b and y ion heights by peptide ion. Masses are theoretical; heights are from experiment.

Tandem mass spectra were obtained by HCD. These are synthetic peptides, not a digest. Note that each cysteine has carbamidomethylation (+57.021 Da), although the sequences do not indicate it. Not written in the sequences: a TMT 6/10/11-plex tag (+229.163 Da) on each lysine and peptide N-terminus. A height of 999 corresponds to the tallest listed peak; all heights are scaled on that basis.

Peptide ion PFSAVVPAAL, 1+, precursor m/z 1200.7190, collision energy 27
```text
371.229 (20) = y4
470.297 (10) = y5
474.291 (30) = b2
561.323 (30) = b3
632.361 (100) = b4
731.429 (360) = b5
830.497 (999) = b6
927.550 (10) = b7
998.587 (50) = b8
1069.624 (80) = b9
```

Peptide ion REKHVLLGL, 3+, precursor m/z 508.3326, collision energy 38
```text
132.102 (273) = y1
189.123 (327) = y2
193.639 (55) = b1++
302.207 (73) = y3
386.271 (73) = b1
436.790 (109) = b3++
505.319 (763) = b4++
554.853 (999) = b5++
611.395 (872) = b6++
667.937 (164) = b7++
696.448 (218) = b8++
```

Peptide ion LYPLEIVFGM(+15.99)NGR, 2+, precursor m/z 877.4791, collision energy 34
```text
343.254 (120) = b1
506.318 (140) = b2
845.497 (999) = b5
958.581 (10) = b6
1057.650 (10) = b7
1248.641 (30) = y11
1411.704 (10) = y12
```